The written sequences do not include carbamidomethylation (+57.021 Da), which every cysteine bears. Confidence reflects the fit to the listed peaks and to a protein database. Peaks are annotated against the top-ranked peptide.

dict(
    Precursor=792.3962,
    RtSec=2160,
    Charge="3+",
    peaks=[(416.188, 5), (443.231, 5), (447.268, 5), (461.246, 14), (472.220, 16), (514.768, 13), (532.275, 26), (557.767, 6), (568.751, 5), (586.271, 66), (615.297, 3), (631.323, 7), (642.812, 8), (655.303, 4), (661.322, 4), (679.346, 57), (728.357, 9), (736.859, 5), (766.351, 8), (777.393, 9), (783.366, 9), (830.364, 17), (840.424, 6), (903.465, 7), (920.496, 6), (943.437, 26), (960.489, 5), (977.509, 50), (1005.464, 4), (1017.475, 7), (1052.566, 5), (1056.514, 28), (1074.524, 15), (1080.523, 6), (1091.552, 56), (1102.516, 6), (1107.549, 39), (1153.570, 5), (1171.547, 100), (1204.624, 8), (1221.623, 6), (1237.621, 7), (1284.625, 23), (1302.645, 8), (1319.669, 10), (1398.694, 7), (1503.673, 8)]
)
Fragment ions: 532.275: y(5) | 679.346: y(6) | 920.496: y(8) | 977.509: y(9) | 1091.552: y(10) | 1204.624: y(11) | 1319.669: y(12) | 943.437: b(9) | 472.220: b(9)²⁺ | 1056.514: b(10) | 1171.547: b(11) | 586.271: b(11)²⁺ | 1284.625: b(12) | 642.812: b(12)²⁺ | 1398.694: b(13) | 728.357: b(14)²⁺ | 443.231: y(4)-H2O | 661.322: y(6)-H2O | 903.465: y(8)-NH3 | 960.489: y(9)-NH3 | 1074.524: y(10)-NH3 | 1302.645: y(12)-NH3 | 1102.516: y(20)-NH3²⁺ | 766.351: b(8)-CH4SO | 1107.549: b(11)-CH4SO | 783.366: b(15)-H2O²⁺
Assignment: GPGM(ox)ERADLLDINGQIFAEQGK
Confidence: 90%
Not ruled out: none
Modifications: oxidation on M4 | Molecular formula: C101H163N29O35S | Calculated monoisotopic mass: 2374.1587 Da | Share of listed intensity explained: 81% | Cleavages seen: 8 of 21 | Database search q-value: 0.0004 | Observed mass: 2374.167 Da | Residues whose order the peaks leave open: G1-L9, Q15-I16, A18-K22

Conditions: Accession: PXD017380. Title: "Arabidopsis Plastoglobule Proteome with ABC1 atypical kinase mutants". Species sampled: Arabidopsis thaliana. Recorded for this sample: strain: Col-0; time: 2.5 weeks growth; medium: soil, 16 hour photoperiod. Cleaved with trypsin. Measurements were performed with Q Exactive as the instrument.